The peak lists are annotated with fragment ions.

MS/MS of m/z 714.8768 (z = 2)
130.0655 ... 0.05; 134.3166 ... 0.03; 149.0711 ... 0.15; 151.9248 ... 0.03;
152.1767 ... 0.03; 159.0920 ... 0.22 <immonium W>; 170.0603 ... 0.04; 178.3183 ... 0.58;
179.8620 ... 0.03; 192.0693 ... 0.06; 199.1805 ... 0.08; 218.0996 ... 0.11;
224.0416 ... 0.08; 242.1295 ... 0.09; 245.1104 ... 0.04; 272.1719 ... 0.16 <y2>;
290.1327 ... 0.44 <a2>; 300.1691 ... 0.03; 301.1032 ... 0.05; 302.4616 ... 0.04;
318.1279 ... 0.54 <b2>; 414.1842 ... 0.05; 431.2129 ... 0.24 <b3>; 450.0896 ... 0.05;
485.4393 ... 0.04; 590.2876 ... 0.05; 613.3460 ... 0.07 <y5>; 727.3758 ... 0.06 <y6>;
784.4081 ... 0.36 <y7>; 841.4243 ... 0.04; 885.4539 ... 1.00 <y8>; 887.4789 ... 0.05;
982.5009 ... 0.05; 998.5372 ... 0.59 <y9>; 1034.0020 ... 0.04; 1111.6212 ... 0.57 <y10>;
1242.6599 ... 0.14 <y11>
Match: WMLITGNNLNPR
Assignment confidence: high, 99%
Other possibilities: -
PTMs: none
Elemental formula: C63H101N19O17S
Bond coverage: 8 of 11
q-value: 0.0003
Neutral mass: 1427.739 Da
Residues the ladder does not order: N8-N10, P11-R12

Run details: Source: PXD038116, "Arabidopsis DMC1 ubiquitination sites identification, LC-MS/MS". Sample details: organism: Arabidopsis thaliana; material: recombinant DMC1 protein purified from Escherichia coli; treatment: in vitro ubiquitination assay. Digested with trypsin. Instrument = Orbitrap Fusion Lumos.